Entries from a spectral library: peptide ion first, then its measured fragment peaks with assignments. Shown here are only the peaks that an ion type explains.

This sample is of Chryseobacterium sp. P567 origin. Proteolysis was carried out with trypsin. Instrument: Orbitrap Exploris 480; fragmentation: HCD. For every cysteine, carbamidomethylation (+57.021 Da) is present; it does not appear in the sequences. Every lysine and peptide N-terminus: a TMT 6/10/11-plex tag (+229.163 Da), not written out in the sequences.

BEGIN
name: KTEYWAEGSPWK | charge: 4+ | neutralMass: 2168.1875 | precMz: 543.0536
# m/z;I;assignment
136.075;7;immonium Y
159.091;24;immonium W
201.087;7;AE internal
230.170;21;intact tag
256.144;13;PW-CO internal
258.108;4;AEG internal
273.168;5;y2-NH3^2
284.139;7;PW internal
330.207;76;y3^2
376.276;89;y1
409.263;34;b3^2
490.794;68;b4^2
562.354;100;y2
583.834;76;b5^2
619.352;82;b6^2
659.407;58;y3
683.873;48;b7^2
712.384;65;b8^2
746.895;16;b9-H2O^2
755.899;14;b9^2
803.459;4;y5
817.516;5;b3
952.587;4;a4
980.580;9;b4
985.539;10;y7-H2O
1166.662;4;b5
END
Certainty: almost certain

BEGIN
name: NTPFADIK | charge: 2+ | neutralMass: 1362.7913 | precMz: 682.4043
# m/z;I;assignment
120.081;3;immonium F
217.133;3;PF-CO internal
230.170;84;intact tag
245.128;3;PF internal
316.218;13;a1
344.213;61;b1
376.276;44;y1
417.266;38;a2
427.249;4;b2-H2O
431.192;9;PFAD internal
445.261;67;b2
489.360;100;y2
604.386;22;y3
673.397;22;parent-H2O^2
673.890;27;parent-NH3^2
675.424;17;y4
689.382;13;b4
732.424;4;a5
760.418;11;b5
822.491;10;y5
857.438;3;b6-H2O
858.416;5;b6-NH3
875.444;74;b6
901.530;3;y6-H2O
919.544;90;y6
988.528;12;b7
1020.591;20;y7
END
Certainty: almost certain

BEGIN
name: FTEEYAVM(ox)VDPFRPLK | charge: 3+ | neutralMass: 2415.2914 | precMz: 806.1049
# m/z;I;assignment
120.081;2;immonium F
136.076;4;immonium Y
230.170;16;intact tag
349.244;4;a1
371.760;1;y4^2
376.276;5;y1
377.239;6;b1
401.230;4;PFR internal
478.287;3;b2
485.309;3;y6-NH3^2
493.821;100;y6^2
579.335;1;a3
586.413;16;y3
607.329;5;b3
708.377;2;a4
725.488;2;y4-NH3
736.371;11;b4
784.771;53;parent-CH4SO^3
800.435;2;parent-NH3^3
871.438;3;a5
899.434;10;b5
942.472;1;a6
969.607;4;y6-NH3
970.472;15;b6
986.634;9;y6
1041.545;5;a7
1069.539;10;b7
1101.665;1;y7
1152.577;3;b8-CH4SO
1283.765;3;y9-CH4SO
1366.672;15;b10-CH4SO
1430.671;4;b10
END
Certainty: almost certain

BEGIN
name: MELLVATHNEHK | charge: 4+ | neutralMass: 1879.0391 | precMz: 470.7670
# m/z;I;assignment
110.071;31;immonium H
143.118;4;VA-CO internal
171.113;3;VA internal
211.118;3;TH-CO internal
230.170;24;intact tag
239.114;11;TH internal
252.109;8;HN internal
257.171;5;y2^2
292.141;4;ATH-H2O internal
298.498;2;y5^3
310.151;5;ATH internal
332.182;2;y6^3
333.216;4;a1
353.157;4;THN internal
355.859;3;y7^3
361.212;13;b1
363.142;3;HNE-H2O internal
376.276;33;y1
378.713;13;y4^2
381.153;4;HNE internal
409.219;2;VATH internal
424.195;4;ATHN internal
438.238;2;y5-H2O^2
438.732;5;y5-NH3^2
447.243;43;y5^2
462.258;11;a2
482.199;2;THNE internal
488.761;5;y6-H2O^2
489.256;6;y6-NH3^2
490.253;95;b2
497.767;27;y6^2
513.335;34;y2
524.281;13;y7-H2O^2
533.286;43;y7^2
573.815;7;y8-H2O^2
575.343;15;a3
582.820;30;y8^2
603.338;100;b3
624.367;5;y3-H2O
639.361;4;y9^2
642.378;18;y3
688.426;4;a4
716.421;49;b4
739.396;4;y4-NH3
756.420;33;y4
815.489;3;b5
893.476;3;y5
END
Certainty: almost certain

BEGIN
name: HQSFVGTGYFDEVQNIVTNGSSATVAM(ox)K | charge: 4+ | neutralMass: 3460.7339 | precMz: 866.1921
# m/z;I;assignment
120.081;34;immonium F
136.076;43;immonium Y
200.139;30;VQ-CO internal
201.123;14;VT internal
228.134;33;VQ internal
230.170;79;intact tag
243.108;29;QN internal
245.076;17;DE internal
263.102;14;FD internal
291.663;11;b3^2
342.176;16;VQN internal
356.193;31;b4-H2O^2
365.198;16;b4^2
367.229;18;b1
376.275;59;y1
392.145;13;FDE internal
414.732;15;b5^2
443.243;15;b6^2
459.313;34;y2-CH4SO
483.184;14;GYFD internal
484.761;19;b7-H2O^2
493.765;11;b7^2
495.287;19;b2
513.271;44;b8-H2O^2
522.277;50;b8^2
530.349;100;y3-CH4SO
582.319;18;b3
603.809;24;b9^2
604.309;28;b9^2 isotope
629.418;52;y4-CH4SO
729.387;51;b4
730.467;60;y5-CH4SO
734.855;49;b11^2
735.357;60;b11^2 isotope
799.376;55;b12^2
799.877;61;b12^2 isotope
801.504;21;y6-CH4SO
828.455;77;b5
848.907;12;b13^2
849.415;15;b13^2 isotope
885.475;28;b6
888.533;19;y7-CH4SO
912.943;12;b14^2
975.564;15;y8-CH4SO
986.525;23;b7
1032.588;13;y9-CH4SO
1043.543;32;b8
1206.608;29;b9
1468.708;13;b11
END
Certainty: almost certain